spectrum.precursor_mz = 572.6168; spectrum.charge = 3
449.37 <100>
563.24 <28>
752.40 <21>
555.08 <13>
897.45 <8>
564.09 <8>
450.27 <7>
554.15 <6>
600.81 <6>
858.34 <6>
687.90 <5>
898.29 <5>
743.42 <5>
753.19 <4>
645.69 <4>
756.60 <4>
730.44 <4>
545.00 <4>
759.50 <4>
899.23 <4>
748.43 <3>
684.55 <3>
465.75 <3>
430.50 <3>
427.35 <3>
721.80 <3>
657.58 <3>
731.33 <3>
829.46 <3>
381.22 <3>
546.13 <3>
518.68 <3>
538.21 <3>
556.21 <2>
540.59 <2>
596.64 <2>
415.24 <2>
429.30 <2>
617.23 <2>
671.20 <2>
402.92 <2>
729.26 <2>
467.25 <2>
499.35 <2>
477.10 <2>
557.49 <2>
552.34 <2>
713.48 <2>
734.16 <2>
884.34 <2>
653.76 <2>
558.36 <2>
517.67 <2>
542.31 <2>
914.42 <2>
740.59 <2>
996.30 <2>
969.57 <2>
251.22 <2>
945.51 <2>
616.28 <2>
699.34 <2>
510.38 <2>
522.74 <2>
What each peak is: 499.35 y(4)-NH3 | 600.81 b(10)++ | 729.26 b(6) | 759.50 y(6)
Plausible peptides:
1. LDEEELEVNEIQQK: 90%
Mass error: +1.4 ppm
Backbone bonds with an ion: 3 of 13
Neutral mass: 1714.829 Da
Residues whose order the peaks leave open: L1-L6, E7-V8, N9-E10, I11-K14

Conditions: Sample organism: Ceratopteris richardii. Recorded for this sample: run type: fraction series; material: frond extract; extract: native extract, size exclusion chromatography. Proteins were cut into peptides with trypsin. MS used: Orbitrap Fusion. MS2 resolution: low (0.5 m/z tolerance).